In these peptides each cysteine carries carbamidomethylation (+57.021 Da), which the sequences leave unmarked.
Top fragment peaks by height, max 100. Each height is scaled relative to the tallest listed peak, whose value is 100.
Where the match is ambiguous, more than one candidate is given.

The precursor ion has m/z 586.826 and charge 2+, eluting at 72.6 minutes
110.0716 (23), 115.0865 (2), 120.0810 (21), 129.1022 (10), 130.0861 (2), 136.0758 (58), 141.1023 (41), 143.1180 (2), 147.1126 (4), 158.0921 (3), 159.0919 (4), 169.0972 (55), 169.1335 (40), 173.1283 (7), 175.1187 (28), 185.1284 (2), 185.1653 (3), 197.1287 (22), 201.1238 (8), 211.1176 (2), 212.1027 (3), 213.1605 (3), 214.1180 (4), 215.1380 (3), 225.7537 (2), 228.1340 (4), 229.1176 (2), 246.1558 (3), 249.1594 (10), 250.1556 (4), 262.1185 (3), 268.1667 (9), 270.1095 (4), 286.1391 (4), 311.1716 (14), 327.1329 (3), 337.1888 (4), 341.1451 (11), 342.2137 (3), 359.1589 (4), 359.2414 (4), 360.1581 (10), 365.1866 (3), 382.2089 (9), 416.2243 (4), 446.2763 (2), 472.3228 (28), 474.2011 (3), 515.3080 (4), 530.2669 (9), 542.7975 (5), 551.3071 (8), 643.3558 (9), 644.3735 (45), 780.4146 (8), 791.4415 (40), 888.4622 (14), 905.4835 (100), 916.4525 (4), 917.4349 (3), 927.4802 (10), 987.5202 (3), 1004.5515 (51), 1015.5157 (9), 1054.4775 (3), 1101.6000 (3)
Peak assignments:
m/z 175.1187: y1 +R
m/z 246.1558: y2 +A
m/z 359.2414: y3 +I
m/z 472.3228: y4 +I
m/z 644.3735: y6 +GD
m/z 791.4415: y7 +F
m/z 905.4835: y8 +N
m/z 1004.5515: y9 +V
m/z 1101.6000: y10 +P
m/z 551.3071: y10++
m/z 169.0972: b2 +AP
m/z 268.1667: b3 +V
m/z 382.2089: b4 +N
m/z 158.0921: y1-NH3
m/z 342.2137: y3-NH3
m/z 888.4622: y8-NH3
m/z 987.5202: y9-NH3
m/z 542.7975: y10-NH3++
m/z 250.1556: b3-H2O
m/z 141.1023: a2
m/z 169.1335: int PV-CO
m/z 185.1284: int IA
m/z 197.1287: int PV
m/z 201.1238: int DI-CO
m/z 214.1180: int VN
m/z 229.1176: int DI
m/z 262.1185: int NF
m/z 286.1391: int GDI
m/z 311.1716: int PVN
m/z 120.0810: immonium F
Matches:
- APVNFGDIIAR (confident, 99%)
Formula: C53H85N15O15
Theoretical neutral mass: 1171.6350 Da
Matched intensity: 70%
Residues whose order the peaks leave open: G6-D7

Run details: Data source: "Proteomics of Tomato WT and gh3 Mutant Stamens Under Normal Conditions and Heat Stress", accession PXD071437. The sample originates from Solanum lycopersicum. Sample conditions: strain: Micro-Tom; material: stamens from 10 mm floral buds. For digestion, trypsin was used. Run on Q Exactive.